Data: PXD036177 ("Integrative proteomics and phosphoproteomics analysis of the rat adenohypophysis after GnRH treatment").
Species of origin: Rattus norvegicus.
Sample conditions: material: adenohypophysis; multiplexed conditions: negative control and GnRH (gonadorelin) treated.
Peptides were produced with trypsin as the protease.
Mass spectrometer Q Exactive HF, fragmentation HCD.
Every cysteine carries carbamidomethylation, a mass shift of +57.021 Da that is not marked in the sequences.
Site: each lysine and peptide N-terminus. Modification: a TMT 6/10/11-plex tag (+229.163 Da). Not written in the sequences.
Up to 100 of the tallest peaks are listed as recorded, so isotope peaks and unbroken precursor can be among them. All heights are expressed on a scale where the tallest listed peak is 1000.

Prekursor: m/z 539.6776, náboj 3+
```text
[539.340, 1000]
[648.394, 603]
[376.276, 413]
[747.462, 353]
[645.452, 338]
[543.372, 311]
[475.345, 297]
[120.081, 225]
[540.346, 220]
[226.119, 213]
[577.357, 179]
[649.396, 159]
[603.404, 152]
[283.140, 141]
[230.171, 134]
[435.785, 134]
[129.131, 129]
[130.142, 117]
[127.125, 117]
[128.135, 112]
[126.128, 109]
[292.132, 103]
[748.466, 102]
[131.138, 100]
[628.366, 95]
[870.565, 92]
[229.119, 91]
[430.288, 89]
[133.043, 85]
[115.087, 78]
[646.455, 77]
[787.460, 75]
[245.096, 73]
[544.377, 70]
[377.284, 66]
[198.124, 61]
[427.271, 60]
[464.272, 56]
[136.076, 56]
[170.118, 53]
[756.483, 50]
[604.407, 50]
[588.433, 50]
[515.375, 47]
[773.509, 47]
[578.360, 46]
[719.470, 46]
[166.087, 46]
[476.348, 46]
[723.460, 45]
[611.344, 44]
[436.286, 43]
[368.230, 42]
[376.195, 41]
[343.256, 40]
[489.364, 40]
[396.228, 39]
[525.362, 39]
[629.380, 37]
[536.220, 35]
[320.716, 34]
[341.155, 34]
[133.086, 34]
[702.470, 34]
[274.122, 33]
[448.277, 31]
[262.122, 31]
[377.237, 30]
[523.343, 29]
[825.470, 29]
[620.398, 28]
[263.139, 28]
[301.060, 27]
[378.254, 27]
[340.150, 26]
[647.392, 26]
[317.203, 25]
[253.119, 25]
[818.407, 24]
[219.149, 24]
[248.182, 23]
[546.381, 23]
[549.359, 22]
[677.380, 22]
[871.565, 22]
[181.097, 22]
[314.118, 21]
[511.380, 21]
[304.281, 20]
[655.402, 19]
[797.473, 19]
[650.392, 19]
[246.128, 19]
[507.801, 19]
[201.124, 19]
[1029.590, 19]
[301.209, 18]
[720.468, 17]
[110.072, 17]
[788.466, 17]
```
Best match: SFLAVPQGLVK [0.99]
Modified residues: only the fixed ones
Formula: C71[13C]8H131N15[15N]2O18
Calculated mass: 1616.0067 Da
Intensity explained: 55%
Bond coverage: 10 of 10
From protein: FKBP-associated protein, isoform CRA_a (Glmn, A6KPI8)
Location: 359-369
Residues whose order the peaks leave open: none
Annotated peaks:
y1 376.276
y2 475.345
y3 588.433
y4 645.452
y5 773.509
y6 870.565
y6(2+) 435.785
b1 317.203
b2 464.272
b3 577.357
b4 648.394
b5 747.462
b8 1029.590
y5-NH3 756.483
y6-NH3(2+) 427.271
a3 549.359
a4 620.398
a5 719.470
internal PQ-CO 198.124
internal PQ 226.119
internal PQG 283.140
internal AVPQ 396.228
immonium F 120.081
cleaved tag 230.171
tag reporter 126.128
tag reporter 127.125
tag reporter 128.135
tag reporter 129.131
tag reporter 130.142
tag reporter 131.138
y6(2+) isotope 436.286
y2 isotope 476.348
b3 isotope 578.360
y4 isotope 646.455
b4 isotope 649.396
a5 isotope 720.468
b5 isotope 748.466
y6 isotope 871.565